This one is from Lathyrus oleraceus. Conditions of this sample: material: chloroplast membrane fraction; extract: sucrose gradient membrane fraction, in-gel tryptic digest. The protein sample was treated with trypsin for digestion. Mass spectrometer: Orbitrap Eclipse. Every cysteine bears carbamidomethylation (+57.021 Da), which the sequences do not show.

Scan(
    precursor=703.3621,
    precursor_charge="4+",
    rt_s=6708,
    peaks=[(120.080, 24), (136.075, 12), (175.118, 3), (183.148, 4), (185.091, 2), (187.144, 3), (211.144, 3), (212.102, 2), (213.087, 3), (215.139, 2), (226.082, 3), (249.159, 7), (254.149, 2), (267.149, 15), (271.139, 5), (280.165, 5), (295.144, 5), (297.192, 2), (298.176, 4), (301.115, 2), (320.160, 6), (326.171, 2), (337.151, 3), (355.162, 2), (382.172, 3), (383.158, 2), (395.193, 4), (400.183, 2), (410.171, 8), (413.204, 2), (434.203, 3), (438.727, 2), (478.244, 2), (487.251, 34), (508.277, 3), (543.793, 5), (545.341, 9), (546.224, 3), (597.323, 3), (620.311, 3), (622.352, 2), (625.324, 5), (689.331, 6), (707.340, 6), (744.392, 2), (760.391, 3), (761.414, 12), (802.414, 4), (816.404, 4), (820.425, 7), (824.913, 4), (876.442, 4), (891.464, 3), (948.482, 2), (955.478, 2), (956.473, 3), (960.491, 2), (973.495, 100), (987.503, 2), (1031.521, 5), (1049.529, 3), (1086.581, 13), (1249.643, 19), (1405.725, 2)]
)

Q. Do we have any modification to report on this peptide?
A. No, none.

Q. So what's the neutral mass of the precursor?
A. In daltons, 2809.419, from (m/z − 1.00728) × 4.

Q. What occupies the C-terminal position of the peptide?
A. Arginine, written R.

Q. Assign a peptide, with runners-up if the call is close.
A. FFDPLSLAGTIENGVYIPDTDKLER
Est. probability: 99%

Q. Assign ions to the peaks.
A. y1 at 175.118, y4 at 545.341, y6 at 761.414, y7 at 876.442, y7^2 at 438.727, y8 at 973.495, y8^2 at 487.251, y9 at 1086.581, y9^2 at 543.793, y10 at 1249.643, y10^2 at 625.324, y13^2 at 760.391, y14^2 at 824.913, y17^2 at 960.491, b2 at 295.144, b3 at 410.171, b5 at 620.311, b6 at 707.340, b7 at 820.425, b8 at 891.464, b9 at 948.482, b10 at 1049.529, y6-NH3 at 744.392, y8-H2O at 955.478, y8-NH3 at 956.473, y8-H2O^2 at 478.244, y14-NH3^2 at 816.404, y18-NH3^2 at 987.503, b6-H2O at 689.331, b7-H2O at 802.414, b10-H2O at 1031.521, a2 at 267.149, prec^2 at 1405.725, internal PL-CO at 183.148, internal DP-CO at 185.091, internal TI-CO at 187.144, internal PL at 211.144, internal DP at 213.087, internal TI at 215.139, internal NGV at 271.139, internal PLS-H2O at 280.165, internal PLS at 298.176, internal ENG at 301.115, internal GVY at 320.160, internal DPL at 326.171, internal ENGV at 400.183, internal DPLS at 413.204, internal NGVY at 434.203, imm. F at 120.080, imm. Y at 136.075